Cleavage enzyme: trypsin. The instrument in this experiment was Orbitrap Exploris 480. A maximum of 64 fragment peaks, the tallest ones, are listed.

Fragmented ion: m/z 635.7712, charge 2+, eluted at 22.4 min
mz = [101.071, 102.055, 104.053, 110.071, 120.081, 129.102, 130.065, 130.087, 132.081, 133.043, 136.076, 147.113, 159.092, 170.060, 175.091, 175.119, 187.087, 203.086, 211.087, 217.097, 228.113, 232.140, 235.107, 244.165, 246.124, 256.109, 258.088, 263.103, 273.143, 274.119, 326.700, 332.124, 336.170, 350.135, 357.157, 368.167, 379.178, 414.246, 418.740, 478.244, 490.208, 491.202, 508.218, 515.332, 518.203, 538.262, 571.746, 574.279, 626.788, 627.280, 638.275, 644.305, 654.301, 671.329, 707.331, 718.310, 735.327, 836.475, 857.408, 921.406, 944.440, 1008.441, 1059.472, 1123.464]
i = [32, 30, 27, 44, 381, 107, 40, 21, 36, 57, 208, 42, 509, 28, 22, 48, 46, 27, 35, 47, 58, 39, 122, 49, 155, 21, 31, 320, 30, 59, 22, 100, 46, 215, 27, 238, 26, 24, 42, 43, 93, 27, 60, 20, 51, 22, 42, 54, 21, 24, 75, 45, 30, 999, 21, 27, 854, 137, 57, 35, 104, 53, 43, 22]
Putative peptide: FDSWPC(cam)VM(ox)GR
Confidence in the match: 99%
Other possibilities: none
Monoisotopic mass: 1269.5271 Da
Precursor mass error: +0.6 ppm
Intensity explained: 76%
Cleavages seen: 9 of 9
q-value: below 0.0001
Precursor neutral mass: 1269.528 Da
Peak assignments: 104.053 (Imm-M) | 120.081 (Imm-F) | 133.043 (Imm-C(cam)) | 159.092 (Imm-W) | 175.119 (y1) | 232.140 (y2) | 235.107 (a2) | 246.124 (SW-28 internal) | 256.109 (SW-18 internal) | 258.088 (PC(cam) internal) | 263.103 (b2) | 274.119 (SW internal) | 332.124 (b3-18) | 336.170 (y6-64^2+) | 350.135 (b3) | 357.157 (PC(cam)V internal) | 368.167 (y6^2+) | 379.178 (y3) | 414.246 (y4-64) | 478.244 (y4) | 518.203 (b4-18) | 574.279 (y5-64) | 638.275 (y5) | 671.329 (y6-64) | 735.327 (y6) | 857.408 (y7-64) | 921.406 (y7) | 944.440 (y8-64) | 1008.441 (y8) | 1059.472 (y9-64) | 1123.464 (y9)